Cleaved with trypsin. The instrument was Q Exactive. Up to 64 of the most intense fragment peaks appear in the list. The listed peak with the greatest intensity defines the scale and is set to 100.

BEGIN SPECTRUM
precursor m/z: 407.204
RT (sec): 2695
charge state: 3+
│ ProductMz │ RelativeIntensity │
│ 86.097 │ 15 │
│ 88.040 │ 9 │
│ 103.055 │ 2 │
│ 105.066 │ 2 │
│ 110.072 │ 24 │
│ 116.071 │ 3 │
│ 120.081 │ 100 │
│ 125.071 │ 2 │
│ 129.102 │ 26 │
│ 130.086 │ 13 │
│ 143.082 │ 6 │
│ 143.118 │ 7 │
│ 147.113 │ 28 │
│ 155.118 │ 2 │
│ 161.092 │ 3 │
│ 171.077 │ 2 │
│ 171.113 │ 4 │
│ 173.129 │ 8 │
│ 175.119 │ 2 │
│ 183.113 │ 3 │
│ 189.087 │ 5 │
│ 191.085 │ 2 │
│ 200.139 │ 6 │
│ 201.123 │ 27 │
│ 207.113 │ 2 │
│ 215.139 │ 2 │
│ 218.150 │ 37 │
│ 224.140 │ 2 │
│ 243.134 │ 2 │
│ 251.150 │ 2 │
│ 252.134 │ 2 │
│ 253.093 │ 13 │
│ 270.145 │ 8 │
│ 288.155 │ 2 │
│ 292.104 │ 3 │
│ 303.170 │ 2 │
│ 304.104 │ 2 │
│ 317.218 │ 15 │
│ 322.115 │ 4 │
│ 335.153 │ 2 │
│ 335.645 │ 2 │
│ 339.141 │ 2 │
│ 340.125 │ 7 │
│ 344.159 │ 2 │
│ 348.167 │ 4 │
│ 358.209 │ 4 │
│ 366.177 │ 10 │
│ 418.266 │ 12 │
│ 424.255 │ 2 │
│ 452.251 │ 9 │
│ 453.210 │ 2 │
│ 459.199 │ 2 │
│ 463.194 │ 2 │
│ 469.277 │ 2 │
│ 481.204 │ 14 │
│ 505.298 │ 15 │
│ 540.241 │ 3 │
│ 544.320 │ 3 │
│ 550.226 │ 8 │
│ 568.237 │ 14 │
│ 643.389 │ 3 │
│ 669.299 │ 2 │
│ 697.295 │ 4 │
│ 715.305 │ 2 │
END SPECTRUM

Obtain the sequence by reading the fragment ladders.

A precursor at m/z 407.204 with charge 3+ means a neutral mass of 1218.590 Da.

y-ion series, C-terminus onward, starting at 19.018 (water plus a proton):
y1 147.113: +128.095 = K
y2 218.150: +71.037 = A
y3 317.218: +99.068 = V
y4 418.266: +101.048 = T
y5 505.298: +87.032 = S
Subtract the last y ion from the whole peptide (MH+): 714.30 = an unresolved gap

Start at 1.007 (a proton) and follow the b series from the N-terminus:
b? 366.177: +365.170 = an unresolved gap
b? 481.204: +115.027 = D
b? 568.237: +87.033 = S
b? 715.305: +147.068 = F

Result: [365.170]DSFSTVAK, incomplete where a mass is shown.

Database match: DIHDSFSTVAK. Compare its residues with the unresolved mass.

365.170: DIH, 365.170 by calculation
The peptide's calculated mass is 1218.588 Da.

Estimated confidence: almost certain, 98%
Ion assignments: imm L/I at 86.097; a1 at 88.040; imm H at 110.072; imm F at 120.081; y1-H2O at 129.102; y1-NH3 at 130.086; internal VA-CO at 143.118; y1 at 147.113; internal ST-CO at 161.092; internal ST-H2O at 171.077; internal VA at 171.113; internal ST at 189.087; y2-H2O at 200.139; a2 at 201.123; y2 at 218.150; internal IH at 251.150; internal HD at 253.093; internal STV-H2O at 270.145; internal STV at 288.155; y3 at 317.218; internal HDS-H2O at 322.115; internal HDS at 340.125; b3-H2O at 348.167; b3 at 366.177; y4 at 418.266; a4 at 453.210; b4-H2O at 463.194; b4 at 481.204; y5 at 505.298; a5 at 540.241; b5-H2O at 550.226; b5 at 568.237; b6-H2O at 697.295; b6 at 715.305